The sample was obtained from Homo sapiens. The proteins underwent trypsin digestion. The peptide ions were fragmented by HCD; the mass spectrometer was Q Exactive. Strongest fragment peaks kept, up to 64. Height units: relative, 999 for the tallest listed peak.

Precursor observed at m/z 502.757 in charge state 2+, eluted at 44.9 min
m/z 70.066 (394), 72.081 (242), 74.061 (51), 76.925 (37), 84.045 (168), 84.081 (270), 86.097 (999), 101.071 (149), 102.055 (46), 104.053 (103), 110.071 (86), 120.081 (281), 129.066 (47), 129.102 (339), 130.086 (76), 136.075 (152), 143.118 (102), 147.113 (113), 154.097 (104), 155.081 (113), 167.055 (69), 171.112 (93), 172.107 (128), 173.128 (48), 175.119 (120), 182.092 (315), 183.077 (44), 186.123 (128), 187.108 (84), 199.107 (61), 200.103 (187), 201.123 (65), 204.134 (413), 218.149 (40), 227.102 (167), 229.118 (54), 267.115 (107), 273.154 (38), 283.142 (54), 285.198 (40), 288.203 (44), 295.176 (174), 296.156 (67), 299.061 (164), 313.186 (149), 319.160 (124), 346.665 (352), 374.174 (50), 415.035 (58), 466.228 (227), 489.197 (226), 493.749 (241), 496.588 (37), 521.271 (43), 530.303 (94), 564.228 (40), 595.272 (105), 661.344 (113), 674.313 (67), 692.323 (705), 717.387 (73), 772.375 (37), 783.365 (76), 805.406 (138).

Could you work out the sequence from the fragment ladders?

The precursor has m/z 502.757 and charge 2+, which gives a neutral mass of 1003.499 Da.

y ions read from the C-terminal end; the starting point is water plus a proton (19.018):
y1 147.113: +128.095 = K
y2 204.134: +57.021 = G
y3 319.160: +115.026 = D
y4 466.228: +147.068 = F
y5 595.272: +129.044 = E
y6 692.323: +97.051 = P
y7 805.406: +113.083 = L/I
Gap from the last y ion to MH+: 199.10 = a mass that would fit A + Q

b series from the N-terminal end, starting value H+ (1.007):
b2 200.103: +199.096 = a mass that would fit A + Q
b3 313.186: +113.083 = L/I

The steps fix <gap 199.096>LPEFDGK, where a mass stands for residues that they leave open. I and L are not distinguished.

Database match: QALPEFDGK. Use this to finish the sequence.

199.096: QA, 199.096 by calculation
The peptide's calculated mass is 1003.497 Da.

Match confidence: confident
Identified fragments:
  147.113 y1
  204.134 y2
  319.160 y3
  466.228 y4
  595.272 y5
  692.323 y6
  346.665 y6 2+
  805.406 y7
  200.103 b2
  313.186 b3
  129.102 y1-H2O
  130.086 y1-NH3
  186.123 y2-H2O
  187.108 y2-NH3
  674.313 y6-H2O
  182.092 b2-H2O
  183.077 b2-NH3
  295.176 b3-H2O
  296.156 b3-NH3
  521.271 b5-H2O
  783.365 b7-H2O
  101.071 a1
  172.107 a2
  493.749 p-H2O 2+
  199.107 PE-CO internal
  227.102 PE internal
  489.197 PEFD internal
  70.066 immonium P
  84.045 immonium E-H2O
  84.081 immonium K-NH3
  86.097 immonium L/I
  102.055 immonium E
  120.081 immonium F